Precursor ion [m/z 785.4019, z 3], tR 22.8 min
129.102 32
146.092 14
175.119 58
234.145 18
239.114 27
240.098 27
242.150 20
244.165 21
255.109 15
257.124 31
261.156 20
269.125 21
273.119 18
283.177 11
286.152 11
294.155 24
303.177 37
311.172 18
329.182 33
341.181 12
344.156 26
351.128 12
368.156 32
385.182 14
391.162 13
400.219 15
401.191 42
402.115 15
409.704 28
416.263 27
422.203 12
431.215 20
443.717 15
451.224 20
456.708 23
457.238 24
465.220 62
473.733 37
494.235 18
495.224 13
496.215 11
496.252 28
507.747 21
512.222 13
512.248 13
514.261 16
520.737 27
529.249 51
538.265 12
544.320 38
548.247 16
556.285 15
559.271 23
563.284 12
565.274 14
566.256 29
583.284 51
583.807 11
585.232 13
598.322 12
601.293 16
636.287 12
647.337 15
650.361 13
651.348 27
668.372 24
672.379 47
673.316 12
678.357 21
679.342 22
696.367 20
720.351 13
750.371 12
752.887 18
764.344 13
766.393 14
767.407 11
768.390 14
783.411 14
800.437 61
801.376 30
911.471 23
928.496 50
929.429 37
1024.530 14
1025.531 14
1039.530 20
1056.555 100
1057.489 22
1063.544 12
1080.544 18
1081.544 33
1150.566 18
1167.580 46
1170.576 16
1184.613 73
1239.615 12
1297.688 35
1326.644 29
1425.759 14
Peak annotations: 1056.555 [y8], 1184.613 [y9], 465.220 [b7 2+], 800.437 [y6], 175.119 [y1], 529.249 [b8 2+], 928.496 [y7], 672.379 [y5], 1167.580 [y9-NH3], 401.191 [b6 2+], 544.320 [y4], 303.177 [y2], 929.429 [b7], 1297.688 [y10], 129.102 [a1], 257.124 [internal QQ], 801.376 [b6], 416.263 [y3], 520.737 [b8-NH3 2+], 294.155 [b2], 456.708 [b7-NH3 2+], 911.471 [y7-NH3], 559.271 [b4], 1057.489 [b8], 242.150 [internal QI], 1039.530 [y8-NH3], 431.215 [b3], 1170.576 [b9], 385.182 [internal QQQ], 783.411 [y6-NH3], 1425.759 [y11], 673.316 [b5], 286.152 [y2-NH3]
Candidate peptides: {"[Carbamyl]-LHHQNQQQIQQQQQQLQR": 0.99}
Precursor neutral mass: 2353.184 Da
Order not shown by the fragments: L1-H2

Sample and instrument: The sample analysed here came from Homo sapiens. Recorded for this sample: clinical group: histologically normal; time: adult; material: CD4+ T cells; extract: basic reversed-phase peptide fractionation; method: basic reversed-phase fractionation, LTQ Orbitrap Elite; fraction: 18. Digestion was done with trypsin. Frag. method: HCD.